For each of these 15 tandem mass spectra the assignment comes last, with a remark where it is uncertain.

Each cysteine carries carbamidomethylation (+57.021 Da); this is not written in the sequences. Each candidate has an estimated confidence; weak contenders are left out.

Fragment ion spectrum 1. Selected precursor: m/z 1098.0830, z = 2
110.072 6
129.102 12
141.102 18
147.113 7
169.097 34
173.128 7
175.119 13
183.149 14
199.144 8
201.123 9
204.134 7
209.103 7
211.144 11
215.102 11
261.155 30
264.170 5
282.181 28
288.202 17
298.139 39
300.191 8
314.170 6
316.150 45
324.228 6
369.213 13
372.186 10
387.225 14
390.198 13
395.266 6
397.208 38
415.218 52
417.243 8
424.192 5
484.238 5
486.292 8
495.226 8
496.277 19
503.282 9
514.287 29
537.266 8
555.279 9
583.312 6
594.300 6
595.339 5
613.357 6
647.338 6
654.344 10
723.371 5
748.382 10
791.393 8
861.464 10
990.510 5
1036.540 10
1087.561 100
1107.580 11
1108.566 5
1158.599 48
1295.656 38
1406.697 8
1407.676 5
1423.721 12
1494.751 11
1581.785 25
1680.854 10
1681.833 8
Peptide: VDTVVVSAQHAPEITTEELR at M+1
Assignment confidence: confident, 99%
Chemical formula: C94H156N26O34 | Cleavages seen: 17 of 19 | From protein: S-adenosylmethionine synthase (eth-1, P48466) | Protein positions: 199-218 | Protein's organism: Neurospora crassa
Labelled peaks: {"110.072": "H immonium", "141.102": "int. AP-CO", "169.097": "int. AP", "173.128": "int. TV-CO", "175.119": "y1", "199.144": "int. VV", "201.123": "int. TV", "209.103": "int. HA", "215.102": "b2", "282.181": "int. TVV-H2O", "288.202": "y2", "298.139": "b3-H2O", "300.191": "int. TVV", "316.150": "b3", "387.225": "a4", "397.208": "b4-H2O", "415.218": "b4", "417.243": "y3", "424.192": "int. SAQH", "486.292": "a5", "496.277": "b5-H2O", "514.287": "b5", "594.300": "b12-NH3^2+", "595.339": "b6-H2O", "613.357": "b6", "647.338": "y5", "748.382": "y6", "791.393": "y14^2+", "861.464": "y7", "990.510": "y8", "1036.540": "b10", "1087.561": "y9", "1107.580": "b11", "1158.599": "y10", "1295.656": "y11", "1406.697": "y12-NH3", "1423.721": "y12", "1494.751": "y13", "1581.785": "y14", "1680.854": "y15"}

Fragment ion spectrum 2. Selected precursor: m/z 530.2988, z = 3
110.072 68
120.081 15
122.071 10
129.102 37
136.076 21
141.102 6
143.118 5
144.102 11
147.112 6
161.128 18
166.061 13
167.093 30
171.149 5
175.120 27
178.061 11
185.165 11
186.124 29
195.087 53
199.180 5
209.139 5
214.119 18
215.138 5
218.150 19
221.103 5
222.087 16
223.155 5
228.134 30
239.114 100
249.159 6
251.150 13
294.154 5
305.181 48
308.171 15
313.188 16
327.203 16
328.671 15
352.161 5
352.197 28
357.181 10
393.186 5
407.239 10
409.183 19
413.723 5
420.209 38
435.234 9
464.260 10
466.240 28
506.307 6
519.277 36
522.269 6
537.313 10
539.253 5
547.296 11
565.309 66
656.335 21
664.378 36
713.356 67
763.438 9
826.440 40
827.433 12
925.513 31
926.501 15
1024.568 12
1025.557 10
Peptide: unidentified

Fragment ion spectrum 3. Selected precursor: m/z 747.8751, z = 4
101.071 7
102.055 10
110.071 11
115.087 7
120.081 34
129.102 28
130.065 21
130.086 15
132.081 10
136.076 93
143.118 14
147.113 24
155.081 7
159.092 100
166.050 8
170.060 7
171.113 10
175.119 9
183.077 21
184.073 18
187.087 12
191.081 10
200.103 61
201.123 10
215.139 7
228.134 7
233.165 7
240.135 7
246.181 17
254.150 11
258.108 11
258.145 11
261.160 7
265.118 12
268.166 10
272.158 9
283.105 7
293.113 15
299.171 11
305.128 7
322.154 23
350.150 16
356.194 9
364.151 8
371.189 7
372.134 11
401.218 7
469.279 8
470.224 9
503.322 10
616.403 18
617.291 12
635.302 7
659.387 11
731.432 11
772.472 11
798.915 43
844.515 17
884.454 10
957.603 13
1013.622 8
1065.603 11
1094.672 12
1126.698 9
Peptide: AQVGISSVWYEGNPCNMHLLDLSGLVK at M+1
Assignment confidence: confident, 98%
Chemical formula: C132H207N35O40S2 | Cleavages seen: 14 of 26 | From protein: dihydroxy-acid dehydratase (NCU04579, Q1K658) | Protein positions: 72-98 | Protein's organism: Neurospora crassa
Labelled peaks: {"101.071": "Q immonium", "102.055": "E immonium", "110.071": "H immonium", "129.102": "y1-H2O", "130.086": "y1-NH3", "136.076": "Y immonium", "143.118": "int. GI-CO", "147.113": "y1", "159.092": "W immonium", "171.113": "int. GI", "183.077": "b2-NH3", "200.103": "b2", "201.123": "int. IS", "228.134": "int. QV", "240.135": "int. GIS-H2O", "246.181": "y2", "258.145": "int. GIS", "265.118": "int. YE-CO", "293.113": "int. YE", "299.171": "b3", "322.154": "int. WY-CO", "350.150": "int. WY", "356.194": "b4", "372.134": "int. NPC", "469.279": "b5", "503.322": "y5", "616.403": "y6", "731.432": "y7", "798.915": "y14^2+", "844.515": "y8", "884.454": "y16^2+", "957.603": "y9", "1094.672": "y10"}

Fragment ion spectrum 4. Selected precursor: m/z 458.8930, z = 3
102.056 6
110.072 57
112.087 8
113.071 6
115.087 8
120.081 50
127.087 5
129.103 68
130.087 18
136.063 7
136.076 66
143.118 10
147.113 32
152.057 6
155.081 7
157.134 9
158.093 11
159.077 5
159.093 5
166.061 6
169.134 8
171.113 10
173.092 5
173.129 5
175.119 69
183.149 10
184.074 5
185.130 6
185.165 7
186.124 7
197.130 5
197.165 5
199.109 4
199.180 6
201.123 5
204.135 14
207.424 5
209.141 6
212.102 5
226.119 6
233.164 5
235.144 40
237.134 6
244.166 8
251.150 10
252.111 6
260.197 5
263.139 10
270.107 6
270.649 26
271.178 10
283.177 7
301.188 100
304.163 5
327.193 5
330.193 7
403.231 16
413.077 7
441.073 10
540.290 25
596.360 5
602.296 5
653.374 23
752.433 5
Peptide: GGHPYFIPCTPK at M+1
Assignment confidence: possible, 40%
Other contenders: ATAAM(ox)SNSNPVAPK, unlikely, 5%; something unlisted, possible, 55%
More than one peptide fits the precursor and some of the fragments.
Labelled peaks, taking the likeliest candidate: {"110.072": "H immonium", "120.081": "F immonium", "129.103": "y1-H2O", "130.087": "y1-NH3", "136.076": "Y immonium", "147.113": "y1", "244.166": "y2", "252.111": "b3", "602.296": "y5"}

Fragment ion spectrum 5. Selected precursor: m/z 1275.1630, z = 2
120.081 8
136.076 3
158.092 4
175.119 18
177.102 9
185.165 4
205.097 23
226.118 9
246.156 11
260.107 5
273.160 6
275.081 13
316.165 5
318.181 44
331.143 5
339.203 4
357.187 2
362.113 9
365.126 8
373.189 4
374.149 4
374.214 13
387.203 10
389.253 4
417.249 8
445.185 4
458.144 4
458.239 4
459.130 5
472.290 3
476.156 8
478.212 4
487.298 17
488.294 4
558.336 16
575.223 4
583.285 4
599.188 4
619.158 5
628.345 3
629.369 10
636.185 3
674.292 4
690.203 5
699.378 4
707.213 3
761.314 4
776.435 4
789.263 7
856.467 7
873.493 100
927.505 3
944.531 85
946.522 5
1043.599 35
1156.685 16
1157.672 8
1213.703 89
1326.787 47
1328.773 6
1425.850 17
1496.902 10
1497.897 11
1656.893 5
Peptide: GFLVCNSNCAVIGLVAPFAALQAR at M+1
Assignment confidence: probable, 85%
Other contenders: GFLVCN(deam)SNCAVIGLVAPFAALQAR, unlikely, 5%
Either deamidation, or the instrument picked a heavier isotope.
Chemical formula: C113H182N32O31S2 | Cleavages seen: 18 of 23 | From protein: Aspartate-semialdehyde dehydrogenase (hom-1, Q7SF95) | Protein positions: 146-169 | Protein's organism: Neurospora crassa
Labelled peaks, taking the likeliest candidate: {"120.081": "F immonium", "158.092": "y1-NH3", "175.119": "y1", "177.102": "a2", "205.097": "b2", "246.156": "y2", "260.107": "int. VC", "275.081": "int. CN", "316.165": "int. APF", "318.181": "b3", "331.143": "int. CAV", "357.187": "y3-NH3", "362.113": "int. CNS", "373.189": "int. LVC", "374.149": "int. VCN", "374.214": "y3", "387.203": "int. APFA", "389.253": "a4", "417.249": "b4", "445.185": "int. NCAV", "476.156": "int. CNSN", "487.298": "y4", "558.336": "y5", "628.345": "int. PFAALQ", "629.369": "y6", "674.292": "b6-NH3", "776.435": "y7", "856.467": "y8-NH3", "873.493": "y8", "927.505": "y9-NH3", "944.531": "y9", "1043.599": "y10", "1156.685": "y11", "1213.703": "y12", "1326.787": "y13", "1425.850": "y14", "1496.902": "y15", "1497.897": "y15 13C"}

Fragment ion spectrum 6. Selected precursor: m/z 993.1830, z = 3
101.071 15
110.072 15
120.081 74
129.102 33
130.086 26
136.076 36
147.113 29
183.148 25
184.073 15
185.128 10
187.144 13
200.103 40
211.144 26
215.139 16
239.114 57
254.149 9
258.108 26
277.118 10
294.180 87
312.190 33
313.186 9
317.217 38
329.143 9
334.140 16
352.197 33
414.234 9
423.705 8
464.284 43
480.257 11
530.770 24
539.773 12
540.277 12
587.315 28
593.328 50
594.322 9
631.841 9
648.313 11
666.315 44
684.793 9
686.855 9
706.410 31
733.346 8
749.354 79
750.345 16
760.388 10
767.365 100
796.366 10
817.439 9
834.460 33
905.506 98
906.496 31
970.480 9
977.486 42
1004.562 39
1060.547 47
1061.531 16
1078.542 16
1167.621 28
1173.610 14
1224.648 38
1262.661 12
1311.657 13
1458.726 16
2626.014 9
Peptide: no confident match

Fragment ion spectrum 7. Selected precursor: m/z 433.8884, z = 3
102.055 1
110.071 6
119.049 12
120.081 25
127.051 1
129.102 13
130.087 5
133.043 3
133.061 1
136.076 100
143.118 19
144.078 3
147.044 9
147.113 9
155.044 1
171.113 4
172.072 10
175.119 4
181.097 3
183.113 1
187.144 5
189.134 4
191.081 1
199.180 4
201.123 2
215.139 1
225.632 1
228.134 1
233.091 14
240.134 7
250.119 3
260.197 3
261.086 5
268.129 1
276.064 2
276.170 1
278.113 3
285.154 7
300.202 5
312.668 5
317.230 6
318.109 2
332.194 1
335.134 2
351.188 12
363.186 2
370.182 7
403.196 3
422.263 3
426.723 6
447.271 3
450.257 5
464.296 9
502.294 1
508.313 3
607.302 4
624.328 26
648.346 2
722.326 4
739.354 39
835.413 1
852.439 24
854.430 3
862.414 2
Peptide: YNGIIDCFKR(me)
Assignment confidence: possible, 60%
Other contenders: YNGIIDCFK(me)R, unlikely, 25%
The doubt is over which residue is modified.
From protein: ADP,ATP carrier protein (aac, P02723) | Protein positions: 57-66 | Protein's organism: Neurospora crassa
Labelled peaks, taking the likeliest candidate: {"120.081": "F immonium", "133.043": "C(cam) immonium", "136.076": "Y immonium", "143.118": "int. GI-CO", "144.078": "int. NG-CO", "171.113": "int. GI", "172.072": "int. NG", "189.134": "y1", "250.119": "a2", "261.086": "b2-NH3", "276.064": "int. DC", "276.170": "int. FK", "278.113": "b2", "285.154": "int. NGI", "300.202": "y2-NH3", "312.668": "y4^2+", "317.230": "y2", "318.109": "b3-NH3", "335.134": "b3", "370.182": "y5^2+", "426.723": "y6^2+", "447.271": "y3-NH3", "464.296": "y3", "607.302": "y4-NH3", "624.328": "y4", "722.326": "y5-NH3", "739.354": "y5", "835.413": "y6-NH3", "852.439": "y6"}

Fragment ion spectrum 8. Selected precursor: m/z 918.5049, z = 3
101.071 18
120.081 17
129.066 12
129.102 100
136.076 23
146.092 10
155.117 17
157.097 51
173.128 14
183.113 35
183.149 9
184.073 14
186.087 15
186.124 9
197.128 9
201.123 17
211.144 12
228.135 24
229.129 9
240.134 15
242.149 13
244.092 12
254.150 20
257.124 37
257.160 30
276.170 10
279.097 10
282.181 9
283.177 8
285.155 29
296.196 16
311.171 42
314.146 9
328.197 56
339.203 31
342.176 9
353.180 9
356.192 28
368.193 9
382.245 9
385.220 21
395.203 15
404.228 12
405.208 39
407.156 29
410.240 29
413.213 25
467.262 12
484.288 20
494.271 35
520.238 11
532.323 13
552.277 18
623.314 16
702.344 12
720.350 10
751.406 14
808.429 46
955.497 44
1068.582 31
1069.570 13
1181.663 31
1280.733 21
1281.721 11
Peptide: GVAGAGVLSIYDQLQVLLFGKAFKGGSG at M+1
Assignment confidence: probable, 90%
Chemical formula: C127H202N32O36 | Cleavages seen: 14 of 27 | From protein: ADP,ATP carrier protein (aac, P02723) | Protein positions: 286-313 | Protein's organism: Neurospora crassa
Labelled peaks: {"101.071": "Q immonium", "120.081": "F immonium", "129.066": "int. AG", "129.102": "a2", "136.076": "Y immonium", "157.097": "b2", "173.128": "int. LS-CO", "183.113": "int. LS-H2O", "186.087": "int. GAG", "186.124": "int. GK", "201.123": "int. LS", "228.135": "b3", "242.149": "int. QL", "244.092": "int. DQ", "257.124": "int. AGAG", "257.160": "a4", "276.170": "int. FK", "279.097": "int. YD", "285.155": "b4", "328.197": "a5", "356.192": "b5", "385.220": "a6", "395.203": "b6-H2O", "404.228": "int. FGKA", "405.208": "y5", "407.156": "int. YDQ", "413.213": "b6", "494.271": "b7-H2O", "520.238": "int. IYDQ", "552.277": "y6", "623.314": "y7", "751.406": "y8", "808.429": "y9", "955.497": "y10", "1068.582": "y11", "1181.663": "y12", "1280.733": "y13"}

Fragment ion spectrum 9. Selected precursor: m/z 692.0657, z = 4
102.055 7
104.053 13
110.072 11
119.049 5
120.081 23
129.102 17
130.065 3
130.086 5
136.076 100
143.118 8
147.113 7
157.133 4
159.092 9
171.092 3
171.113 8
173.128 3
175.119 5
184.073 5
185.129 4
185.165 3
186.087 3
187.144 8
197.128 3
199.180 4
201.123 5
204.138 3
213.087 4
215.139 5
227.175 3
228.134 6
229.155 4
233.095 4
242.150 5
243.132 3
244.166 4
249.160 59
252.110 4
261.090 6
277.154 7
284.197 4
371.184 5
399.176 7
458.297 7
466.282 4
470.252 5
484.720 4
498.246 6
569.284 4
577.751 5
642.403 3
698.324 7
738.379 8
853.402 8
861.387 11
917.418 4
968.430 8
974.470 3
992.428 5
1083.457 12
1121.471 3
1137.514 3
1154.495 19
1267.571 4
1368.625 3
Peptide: YIFGGHVAEYMETLADDDE(me)ERYK
Assignment confidence: possible, 40%
Other contenders: YIFGGHVAEYMETLADDDEE(me)RYK, possible, 40%; YIFGGHVAEYMETLADDDEER(me)YK, unlikely, 10%
The doubt is over which residue is modified.
From protein: Large ribosomal subunit protein uL18 (rpl-5, O59953) | Protein positions: 201-223 | Protein's organism: Neurospora crassa
Labelled peaks, taking the likeliest candidate: {"102.055": "E immonium", "104.053": "M immonium", "110.072": "H immonium", "120.081": "F immonium", "129.102": "y1-H2O", "130.086": "y1-NH3", "136.076": "Y immonium", "143.118": "int. VA-CO", "147.113": "y1", "157.133": "int. LA-CO", "171.113": "int. VA", "185.129": "int. LA", "187.144": "int. TL-CO", "197.128": "int. TL-H2O", "215.139": "int. TL", "233.095": "int. ME-CO", "249.160": "a2", "252.110": "int. GGH", "261.090": "int. ME", "277.154": "b2", "399.176": "int. FGGH", "466.282": "y3", "484.720": "y7^2+", "577.751": "y9^2+", "738.379": "y5", "853.402": "y6", "968.430": "y7", "974.470": "b9", "1083.457": "y8", "1154.495": "y9", "1267.571": "y10", "1368.625": "y11"}

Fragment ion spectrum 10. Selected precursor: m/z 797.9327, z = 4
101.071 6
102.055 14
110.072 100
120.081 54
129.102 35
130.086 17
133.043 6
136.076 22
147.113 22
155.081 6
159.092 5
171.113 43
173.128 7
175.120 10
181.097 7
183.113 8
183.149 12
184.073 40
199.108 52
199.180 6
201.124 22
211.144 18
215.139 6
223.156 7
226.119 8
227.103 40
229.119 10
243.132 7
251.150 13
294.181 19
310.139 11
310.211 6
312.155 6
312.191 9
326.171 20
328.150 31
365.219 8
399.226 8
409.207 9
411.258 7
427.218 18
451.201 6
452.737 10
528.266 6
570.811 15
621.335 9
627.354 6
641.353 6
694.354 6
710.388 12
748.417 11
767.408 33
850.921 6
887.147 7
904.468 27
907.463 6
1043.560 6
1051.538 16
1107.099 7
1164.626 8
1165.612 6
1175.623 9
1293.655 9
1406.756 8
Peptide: TPEVTPLVHLQDSIHLLELFHGPTFAFK at M+2
Assignment confidence: confident, 99%
Chemical formula: C151H228N36O40 | Cleavages seen: 16 of 27 | From protein: Threonine synthase (NCU03425, Q1K5C3) | Protein positions: 106-133 | Protein's organism: Neurospora crassa
Labelled peaks: {"101.071": "Q immonium", "102.055": "E immonium", "110.072": "H immonium", "120.081": "F immonium", "129.102": "y1-H2O", "130.086": "y1-NH3", "147.113": "y1", "155.081": "int. GP", "171.113": "a2", "173.128": "int. VT-CO", "181.097": "b2-H2O", "183.113": "y3^2+", "183.149": "int. PL-CO", "199.108": "b2", "201.124": "int. VT", "211.144": "int. PL", "215.139": "int. LE-CO", "223.156": "int. HL-CO", "227.103": "int. PE", "229.119": "int. EV", "243.132": "int. LE", "251.150": "int. HL", "294.181": "y2", "310.139": "b3-H2O", "310.211": "int. PLV", "312.191": "int. TPL", "326.171": "int. PEV", "328.150": "b3", "365.219": "y3", "399.226": "a4", "409.207": "b4-H2O", "411.258": "int. VTPL", "427.218": "b4", "452.737": "y8^2+", "528.266": "b5", "710.388": "y6", "767.408": "y7", "887.147": "y23^3+", "904.468": "y8", "1051.538": "y9", "1107.099": "y19^2+", "1164.626": "y10", "1175.623": "y20^2+", "1293.655": "y11", "1406.756": "y12"}

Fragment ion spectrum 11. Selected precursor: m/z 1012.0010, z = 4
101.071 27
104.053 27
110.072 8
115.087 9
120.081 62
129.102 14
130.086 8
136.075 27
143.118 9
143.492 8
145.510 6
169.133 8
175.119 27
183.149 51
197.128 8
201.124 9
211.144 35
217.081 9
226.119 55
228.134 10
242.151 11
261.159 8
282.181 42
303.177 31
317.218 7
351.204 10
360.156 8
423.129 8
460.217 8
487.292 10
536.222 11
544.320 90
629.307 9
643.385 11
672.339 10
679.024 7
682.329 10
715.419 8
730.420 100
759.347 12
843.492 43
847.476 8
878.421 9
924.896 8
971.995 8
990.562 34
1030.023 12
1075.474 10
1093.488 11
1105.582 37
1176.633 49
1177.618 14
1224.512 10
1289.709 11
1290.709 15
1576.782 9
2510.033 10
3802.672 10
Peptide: QLFCDLTSAGMPIASEMLDTISPQFLADFISVGAIGAR at M+2
Assignment confidence: likely, 70%
Other contenders: QLFCDLTSAGMPIASEMLDTISPQ(deam)FLADFISVGAIGAR at M+1, unlikely, 20%
Either deamidation, or the instrument picked a heavier isotope.
From protein: Phospho-2-dehydro-3-deoxyheptonate aldolase (aro-6, Q7S715) | Protein positions: 134-171 | Protein's organism: Neurospora crassa
Labelled peaks, taking the likeliest candidate: {"101.071": "a1", "104.053": "M immonium", "120.081": "F immonium", "175.119": "y1", "183.149": "int. PI-CO", "201.124": "int. IS", "211.144": "int. PI", "217.081": "int. SE", "226.119": "int. PQ", "228.134": "int. VGA", "242.151": "b2", "261.159": "int. LF", "282.181": "int. PIA", "303.177": "y3", "360.156": "int. MLD", "423.129": "int. FCD", "460.217": "int. SPQF", "487.292": "y5", "544.320": "y6", "643.385": "y7", "730.420": "y8", "759.347": "b6-H2O", "843.492": "y9", "878.421": "b7", "990.562": "y10", "1075.474": "b10-H2O", "1093.488": "b10", "1105.582": "y11", "1176.633": "y12", "1289.709": "y13", "1290.709": "y13 13C"}

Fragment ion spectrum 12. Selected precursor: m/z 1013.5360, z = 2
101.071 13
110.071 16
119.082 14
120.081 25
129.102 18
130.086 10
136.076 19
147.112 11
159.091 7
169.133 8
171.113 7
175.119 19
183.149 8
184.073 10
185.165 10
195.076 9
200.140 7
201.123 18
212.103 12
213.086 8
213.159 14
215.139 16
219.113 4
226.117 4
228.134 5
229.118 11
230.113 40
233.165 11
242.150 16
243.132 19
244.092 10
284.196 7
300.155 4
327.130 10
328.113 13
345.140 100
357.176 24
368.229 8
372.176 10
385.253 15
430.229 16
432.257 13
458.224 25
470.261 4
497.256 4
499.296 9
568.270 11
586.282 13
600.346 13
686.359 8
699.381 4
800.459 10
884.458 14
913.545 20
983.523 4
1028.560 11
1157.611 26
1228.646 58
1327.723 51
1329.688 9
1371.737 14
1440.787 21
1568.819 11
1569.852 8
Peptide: not identified

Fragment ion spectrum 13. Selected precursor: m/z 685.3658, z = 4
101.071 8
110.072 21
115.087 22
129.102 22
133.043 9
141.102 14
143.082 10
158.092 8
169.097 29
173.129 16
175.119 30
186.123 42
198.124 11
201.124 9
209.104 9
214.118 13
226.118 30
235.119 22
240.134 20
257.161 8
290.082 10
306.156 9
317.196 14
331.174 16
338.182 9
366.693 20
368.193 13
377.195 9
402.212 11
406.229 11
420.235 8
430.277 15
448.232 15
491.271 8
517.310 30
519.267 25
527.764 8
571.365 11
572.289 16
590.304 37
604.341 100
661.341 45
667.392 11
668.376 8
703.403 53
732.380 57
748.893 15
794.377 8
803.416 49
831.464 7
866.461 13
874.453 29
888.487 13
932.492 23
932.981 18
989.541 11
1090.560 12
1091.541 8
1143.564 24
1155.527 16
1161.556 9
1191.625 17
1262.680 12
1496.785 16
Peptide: AAPAHAAAAAAPAAQPHATTTGGAVSSIAAR at M+1
Assignment confidence: probable, 95%
Chemical formula: C116H189N39O38 | Cleavages seen: 21 of 30 | From protein: Class E vacuolar protein-sorting machinery protein HSE1 (NCU00696, Q7SHV8) | Protein positions: 63-93 | Protein's organism: Neurospora crassa
Labelled peaks: {"101.071": "Q immonium", "110.072": "H immonium", "115.087": "a2", "141.102": "int. AP-CO", "143.082": "b2", "158.092": "y1-NH3", "169.097": "int. AP", "173.129": "int. SI-CO", "175.119": "y1", "198.124": "int. QP-CO", "201.124": "int. SI", "209.104": "int. AH", "214.118": "int. AAA", "226.118": "int. QP", "235.119": "int. PH", "240.134": "b3", "306.156": "int. PAH", "317.196": "y3", "331.174": "b8^2+", "366.693": "b9^2+", "368.193": "int. PAAQ", "377.195": "int. APAH", "402.212": "b10^2+", "420.235": "a5", "430.277": "y4", "448.232": "b5", "491.271": "a6", "517.310": "y5", "519.267": "b6", "572.289": "b7-H2O", "590.304": "b7", "604.341": "y6", "661.341": "b8", "703.403": "y7", "732.380": "b9", "748.893": "y16^2+", "803.416": "b10", "831.464": "y9", "874.453": "b11", "888.487": "y10", "932.492": "y20^2+", "989.541": "y11", "1191.625": "y13", "1262.680": "y14", "1496.785": "y16"}

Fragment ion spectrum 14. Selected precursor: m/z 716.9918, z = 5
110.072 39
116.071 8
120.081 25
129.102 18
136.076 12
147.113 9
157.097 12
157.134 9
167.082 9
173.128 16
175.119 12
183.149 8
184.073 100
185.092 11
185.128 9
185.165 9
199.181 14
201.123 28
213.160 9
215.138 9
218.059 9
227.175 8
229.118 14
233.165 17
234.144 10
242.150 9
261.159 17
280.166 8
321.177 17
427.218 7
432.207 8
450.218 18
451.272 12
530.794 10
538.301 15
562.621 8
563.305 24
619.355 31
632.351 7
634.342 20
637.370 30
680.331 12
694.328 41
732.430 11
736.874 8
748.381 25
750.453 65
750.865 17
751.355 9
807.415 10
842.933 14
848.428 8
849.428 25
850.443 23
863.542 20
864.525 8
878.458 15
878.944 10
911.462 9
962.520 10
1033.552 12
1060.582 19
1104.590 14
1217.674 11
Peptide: SLIHSVLIPSLEESILHEDHILAALTNALESSK at M+1
Assignment confidence: confident, 99%
Chemical formula: C159H263N41O52 | Cleavages seen: 19 of 32 | From protein: U3 small nucleolar RNA-associated protein 10 (rbg-5, Q7RZM8) | Protein positions: 653-685 | Protein's organism: Neurospora crassa
Labelled peaks: {"110.072": "H immonium", "129.102": "y1-H2O", "147.113": "y1", "157.097": "int. PS-CO", "157.134": "int. LA-CO", "167.082": "int. PS-H2O", "173.128": "a2", "185.092": "int. PS", "185.128": "int. LA", "185.165": "int. VL-CO", "199.181": "int. LI-CO", "201.123": "b2", "213.160": "int. VL", "215.138": "int. LT", "227.175": "int. LI", "234.144": "y2", "321.177": "y3", "427.218": "int. PSLE", "432.207": "y4-H2O", "450.218": "y4", "451.272": "b4", "538.301": "b5", "563.305": "y5", "619.355": "b6-H2O", "634.342": "y6", "637.370": "b6", "732.430": "b7-H2O", "748.381": "y7", "750.453": "b7", "807.415": "y22^3+", "849.428": "y8", "863.542": "b8", "962.520": "y9", "1033.552": "y10", "1104.590": "y11", "1217.674": "y12"}

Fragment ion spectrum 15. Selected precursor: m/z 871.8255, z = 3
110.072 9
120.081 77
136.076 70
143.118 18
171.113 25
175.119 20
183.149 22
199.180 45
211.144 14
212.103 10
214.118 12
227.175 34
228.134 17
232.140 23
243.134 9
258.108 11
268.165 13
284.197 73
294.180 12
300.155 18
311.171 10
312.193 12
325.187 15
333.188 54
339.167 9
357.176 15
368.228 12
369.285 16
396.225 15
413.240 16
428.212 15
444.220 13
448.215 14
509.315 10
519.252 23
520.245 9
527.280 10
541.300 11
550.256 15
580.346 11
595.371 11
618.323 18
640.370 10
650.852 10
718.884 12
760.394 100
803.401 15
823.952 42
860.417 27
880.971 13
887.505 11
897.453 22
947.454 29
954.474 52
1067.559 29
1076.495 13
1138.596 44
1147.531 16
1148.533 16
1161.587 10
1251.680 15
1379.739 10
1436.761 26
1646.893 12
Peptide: ILGLEGAVVNPLGGAIALGHPLGSSGSR at M+1
Assignment confidence: confident, 98%
Chemical formula: C115H194N34O35 | Cleavages seen: 14 of 27 | From protein: acetyl-CoA C-acetyltransferase (NCU09732, Q7SEJ3) | Protein positions: 366-393 | Protein's organism: Neurospora crassa
Labelled peaks: {"110.072": "H immonium", "143.118": "int. LG-CO", "171.113": "int. LG", "175.119": "y1", "183.149": "int. PL-CO", "199.180": "a2", "211.144": "int. PL", "212.103": "int. NP", "214.118": "int. VN", "227.175": "b2", "228.134": "int. GAV", "243.134": "int. LE", "258.108": "int. EGA", "268.165": "int. PLG", "284.197": "b3", "300.155": "int. GLE", "311.171": "int. VNP", "325.187": "int. NPL", "357.176": "int. GLEG", "396.225": "int. PLGGA", "413.240": "int. LGLE", "550.256": "y6", "718.884": "y16^2+", "760.394": "y8", "823.952": "y18^2+", "880.971": "y19^2+", "897.453": "y9", "954.474": "y10", "1067.559": "y11", "1138.596": "y12", "1251.680": "y13", "1379.739": "y15", "1436.761": "y16", "1646.893": "y18"}

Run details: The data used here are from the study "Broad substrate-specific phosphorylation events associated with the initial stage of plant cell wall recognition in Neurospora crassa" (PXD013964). Sample organism: Neurospora crassa. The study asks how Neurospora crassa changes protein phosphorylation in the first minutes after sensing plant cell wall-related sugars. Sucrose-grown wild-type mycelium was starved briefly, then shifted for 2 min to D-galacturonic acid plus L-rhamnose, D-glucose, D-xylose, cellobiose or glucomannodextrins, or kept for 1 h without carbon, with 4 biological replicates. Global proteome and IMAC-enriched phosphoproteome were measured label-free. Digestion: trypsin. Acquisition instrument: Q Exactive.